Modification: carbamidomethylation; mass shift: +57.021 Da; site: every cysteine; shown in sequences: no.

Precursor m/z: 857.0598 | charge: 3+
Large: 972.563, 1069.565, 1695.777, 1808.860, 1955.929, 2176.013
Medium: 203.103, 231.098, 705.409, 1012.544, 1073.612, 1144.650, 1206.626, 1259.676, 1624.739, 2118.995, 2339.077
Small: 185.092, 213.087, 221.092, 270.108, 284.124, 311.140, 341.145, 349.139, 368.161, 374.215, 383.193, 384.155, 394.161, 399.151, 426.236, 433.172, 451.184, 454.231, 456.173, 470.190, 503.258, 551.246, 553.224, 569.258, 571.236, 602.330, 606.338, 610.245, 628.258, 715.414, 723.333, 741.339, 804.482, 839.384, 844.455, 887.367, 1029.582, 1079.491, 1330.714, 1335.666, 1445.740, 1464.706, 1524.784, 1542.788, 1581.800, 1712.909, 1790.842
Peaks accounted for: 374.215 = y(3) +QAR; 503.258 = y(4) +E; 602.330 = y(5) +V; 715.414 = y(6) +L; 844.455 = y(7) +E; 1012.544 = y(9) +PA; 1069.565 = y(10) +G; 1206.626 = y(11) +H; 1335.666 = y(12) +E; 1464.706 = y(13) +E; 1624.739 = y(14) +C; 1695.777 = y(15) +A; 1808.860 = y(16) +L; 1955.929 = y(17) +F; 2118.995 = y(18) +Y; 2176.013 = y(19) +G; 2339.077 = y(20) +Y; 231.098 = b(2) +TE; 394.161 = b(3) +Y; 451.184 = b(4) +G; 839.384 = y(15)-H2O^2; 1790.842 = y(16)-H2O; 213.087 = b(2)-H2O; 433.172 = b(4)-H2O; 203.103 = a(2); 221.092 = internal YG; 311.140 = internal YF; 368.161 = internal GYF; 384.155 = internal YGY
Peptide: TEYGYFLACEEHGPAELVEQAR 99%
Modified residues: only the fixed ones | Precursor mass error: -0.6 ppm | Intensity explained: 57% | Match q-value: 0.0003 | Protein's organism: Streptomyces rimosus | Neutral mass: 2568.158 Da | Residues the ladder does not order: T1-E2, P14-A15, Q20-R22

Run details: Taxon: Streptomyces rimosus subsp. rimosus. Recorded for this sample: material: cells. Cleavage enzyme: trypsin. The spectra were recorded on Q Exactive HF. Processing: isotope clusters collapsed and converted to charge 1; other peaks left as measured.